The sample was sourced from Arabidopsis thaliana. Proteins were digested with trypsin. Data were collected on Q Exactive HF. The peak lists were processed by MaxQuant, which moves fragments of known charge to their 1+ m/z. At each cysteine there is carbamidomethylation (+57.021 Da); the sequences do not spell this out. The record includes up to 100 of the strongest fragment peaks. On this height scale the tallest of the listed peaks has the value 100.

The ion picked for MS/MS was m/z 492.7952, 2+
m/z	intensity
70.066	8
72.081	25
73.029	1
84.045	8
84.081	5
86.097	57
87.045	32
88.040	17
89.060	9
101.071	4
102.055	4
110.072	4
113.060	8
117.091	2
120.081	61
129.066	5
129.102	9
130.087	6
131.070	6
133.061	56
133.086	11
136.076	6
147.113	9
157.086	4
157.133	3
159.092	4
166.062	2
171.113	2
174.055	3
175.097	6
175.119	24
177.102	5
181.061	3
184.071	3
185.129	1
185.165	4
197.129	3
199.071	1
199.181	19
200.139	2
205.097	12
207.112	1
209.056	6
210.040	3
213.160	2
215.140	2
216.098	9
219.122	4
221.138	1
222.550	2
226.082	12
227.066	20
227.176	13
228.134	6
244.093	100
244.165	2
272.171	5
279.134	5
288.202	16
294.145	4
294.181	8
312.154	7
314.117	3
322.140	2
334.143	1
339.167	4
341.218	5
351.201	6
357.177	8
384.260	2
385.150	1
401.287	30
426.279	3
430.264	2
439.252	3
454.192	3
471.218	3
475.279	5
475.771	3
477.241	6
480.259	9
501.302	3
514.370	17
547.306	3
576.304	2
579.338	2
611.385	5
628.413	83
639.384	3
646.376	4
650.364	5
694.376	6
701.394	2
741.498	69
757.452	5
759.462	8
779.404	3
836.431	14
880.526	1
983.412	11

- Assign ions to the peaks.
  y1 175.119 | y2 288.202 | y3 401.287 | y4 514.370 | y5 628.413 | y6 741.498 | b2 244.093 | b3 357.177 | b4 471.218 | y3-NH3 384.260 | y5-NH3 611.385 | b2-H2O 226.082 | b2-NH3 227.066 | b3-H2O 339.167 | b4-NH3 454.192 | a1 88.040 | a2 216.098 | int(IL-CO) 199.181 | int(IN-CO) 200.139 | int(IL) 227.176 | int(IN) 228.134 | int(INI) 341.218 | Imm-Q-NH3 84.045 | Imm-L/I 86.097 | Imm-Q 101.071

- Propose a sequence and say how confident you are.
  DQINILLR - almost certain

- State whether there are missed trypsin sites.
  No.